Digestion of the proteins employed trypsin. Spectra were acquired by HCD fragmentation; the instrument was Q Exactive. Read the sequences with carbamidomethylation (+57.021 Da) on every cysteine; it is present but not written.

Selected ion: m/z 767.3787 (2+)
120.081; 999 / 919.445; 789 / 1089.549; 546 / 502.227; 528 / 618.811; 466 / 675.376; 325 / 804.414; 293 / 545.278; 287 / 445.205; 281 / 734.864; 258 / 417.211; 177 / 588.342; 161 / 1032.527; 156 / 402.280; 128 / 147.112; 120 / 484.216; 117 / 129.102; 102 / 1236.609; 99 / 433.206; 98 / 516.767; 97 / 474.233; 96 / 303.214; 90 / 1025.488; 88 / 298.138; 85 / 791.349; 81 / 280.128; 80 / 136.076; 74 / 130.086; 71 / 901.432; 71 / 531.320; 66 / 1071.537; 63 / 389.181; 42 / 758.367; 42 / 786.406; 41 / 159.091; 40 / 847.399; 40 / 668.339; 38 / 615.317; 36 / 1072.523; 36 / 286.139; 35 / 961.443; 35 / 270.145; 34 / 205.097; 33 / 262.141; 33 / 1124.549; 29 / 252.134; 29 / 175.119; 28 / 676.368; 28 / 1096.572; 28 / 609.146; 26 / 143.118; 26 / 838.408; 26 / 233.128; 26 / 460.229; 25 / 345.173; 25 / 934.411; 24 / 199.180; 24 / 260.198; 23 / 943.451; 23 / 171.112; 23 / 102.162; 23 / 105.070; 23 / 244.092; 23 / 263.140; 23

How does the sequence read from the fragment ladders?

Precursor m/z 767.3787, charge 2+, neutral mass 1532.743 Da.

y-ion ladder, read starting at the C-terminus, from H2O plus a proton (19.018):
y1 147.112: +128.094 = K
y2 303.214: +156.102 = R
y3 402.280: +99.066 = V
y4 531.320: +129.040 = E
y5 588.342: +57.022 = G
y6 675.376: +87.034 = S
y7 804.414: +129.038 = E
y8 919.445: +115.031 = D
y9 1032.527: +113.082 = L/I
y10 1089.549: +57.022 = G
y11 1236.609: +147.060 = F
From the final y ion to the full peptide (MH+): 297.14 = a gap (residues unknown)

Take a proton (1.007) as the start and read the b series from the N-terminus:
b ion 298.138: +297.131 = a gap (residues unknown)
b ion 445.205: +147.067 = F
b ion 502.227: +57.022 = G
b ion 615.317: +113.090 = L/I

Putting the steps together: {297.131}FGLDESGEVRK. This is not a full sequence. Each L may be isoleucine.

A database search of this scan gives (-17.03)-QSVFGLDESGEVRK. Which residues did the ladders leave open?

Gap 297.131 -> (-17.03)-QSV (297.132)
Total: 1532.747 Da calculated, 1532.743 Da from the precursor.

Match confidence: 99%
Explained peaks: 147.112 y1, 303.214 y2, 402.280 y3, 531.320 y4, 588.342 y5, 675.376 y6, 804.414 y7, 919.445 y8, 460.229 y8^2, 1032.527 y9, 516.767 y9^2, 1089.549 y10, 545.278 y10^2, 1236.609 y11, 618.811 y11^2, 668.339 y12^2, 298.138 b3, 445.205 b4, 502.227 b5, 615.317 b6, 129.102 y1-H2O, 130.086 y1-NH3, 786.406 y7-H2O, 901.432 y8-H2O, 1071.537 y10-H2O, 1072.523 y10-NH3, 280.128 b3-H2O, 484.216 b5-H2O, 270.145 a3, 417.211 a4, 474.233 a5, 758.367 precursor-H2O^2, 143.118 int(GL-CO), 171.112 int(GL), 205.097 int(FG), 286.139 int(GLD), 433.206 int(FGLD), 120.081 immonium F